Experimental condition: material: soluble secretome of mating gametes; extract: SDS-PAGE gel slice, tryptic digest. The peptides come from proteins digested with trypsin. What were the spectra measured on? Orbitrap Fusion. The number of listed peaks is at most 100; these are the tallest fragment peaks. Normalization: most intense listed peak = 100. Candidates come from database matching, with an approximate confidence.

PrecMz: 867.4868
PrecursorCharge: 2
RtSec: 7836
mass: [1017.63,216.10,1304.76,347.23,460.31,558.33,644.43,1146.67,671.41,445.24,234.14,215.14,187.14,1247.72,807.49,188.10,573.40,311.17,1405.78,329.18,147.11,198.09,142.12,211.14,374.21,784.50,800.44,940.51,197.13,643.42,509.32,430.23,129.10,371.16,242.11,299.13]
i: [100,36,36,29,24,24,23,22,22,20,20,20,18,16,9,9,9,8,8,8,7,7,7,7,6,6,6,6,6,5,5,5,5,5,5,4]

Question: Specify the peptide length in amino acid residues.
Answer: 16 residues in total.

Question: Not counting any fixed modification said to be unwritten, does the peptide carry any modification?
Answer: None.

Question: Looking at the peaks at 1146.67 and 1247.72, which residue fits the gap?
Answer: Taking the difference yields 101.05, in agreement with threonine (T), residue mass 101.05.

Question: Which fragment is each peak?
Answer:
1017.63	y9
216.10	internal TN
1304.76	y12
347.23	y3
460.31	y4
558.33	internal PLYAL
644.43	y6
1146.67	y10
671.41	internal PLYALI
445.24	internal PLYA
234.14	y2
215.14	b2
187.14	a2
1247.72	y11
807.49	y7
188.10	internal TN-CO
573.40	y5
311.17	b3-H2O
1405.78	y13
329.18	b3
147.11	y1
198.09	internal TN-H2O
211.14	internal PL
374.21	internal PLY
197.13	b2-H2O
509.32	y9++
430.23	b4
129.10	y1-H2O

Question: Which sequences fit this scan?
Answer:
* LTNTGTEPLYALILSK: almost certain